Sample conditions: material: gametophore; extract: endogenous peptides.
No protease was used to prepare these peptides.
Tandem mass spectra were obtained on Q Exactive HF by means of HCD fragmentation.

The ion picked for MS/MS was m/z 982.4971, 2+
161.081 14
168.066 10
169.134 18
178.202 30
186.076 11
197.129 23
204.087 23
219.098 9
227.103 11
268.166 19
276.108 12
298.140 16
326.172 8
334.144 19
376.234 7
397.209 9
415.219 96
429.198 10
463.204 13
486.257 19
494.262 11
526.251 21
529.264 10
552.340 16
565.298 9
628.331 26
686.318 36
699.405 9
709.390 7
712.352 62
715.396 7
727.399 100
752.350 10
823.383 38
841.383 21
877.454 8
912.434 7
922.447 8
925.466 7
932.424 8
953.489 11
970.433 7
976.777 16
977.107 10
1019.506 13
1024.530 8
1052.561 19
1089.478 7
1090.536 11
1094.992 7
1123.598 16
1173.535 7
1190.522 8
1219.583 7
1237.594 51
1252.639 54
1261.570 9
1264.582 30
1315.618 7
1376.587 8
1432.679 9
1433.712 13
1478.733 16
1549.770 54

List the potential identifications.
AKEAEVVPEVAEPEAPVAE
How sure: almost certain, 99%

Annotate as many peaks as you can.
internal VP-CO 169.13, internal VP 197.13, y2 219.10, internal PE 227.10, internal APV 268.17, internal AEP 298.14, internal VPE 326.17, y4-H2O 397.21, y4 415.22, internal EAEV 429.20, y5 486.26, internal PEAPV 494.26, internal PEVAE 526.25, b5 529.26, internal PEAPVA 565.30, b6 628.33, a7 699.41, b7-H2O 709.39, y7 712.35, b7 727.40, y8-H2O 823.38, y9 912.43, b9 953.49, b10 1052.56, b11 1123.60, y12-H2O 1219.58, y12 1237.59, b12 1252.64, b14 1478.73, b15 1549.77

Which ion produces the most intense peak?
The ion b7 accounts for m/z 727.399: the first 7 residues (AKEAEVV), charge 1+.

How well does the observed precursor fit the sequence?
The error is +0.5 ppm, given a calculated m/z of 982.4966.

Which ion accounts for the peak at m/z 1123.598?
m/z 1123.598 is due to b11, that is, the first 11 residues (AKEAEVVPEVA), charge 1+.

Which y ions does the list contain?
y2, y4, y5, y7, y9 and y12.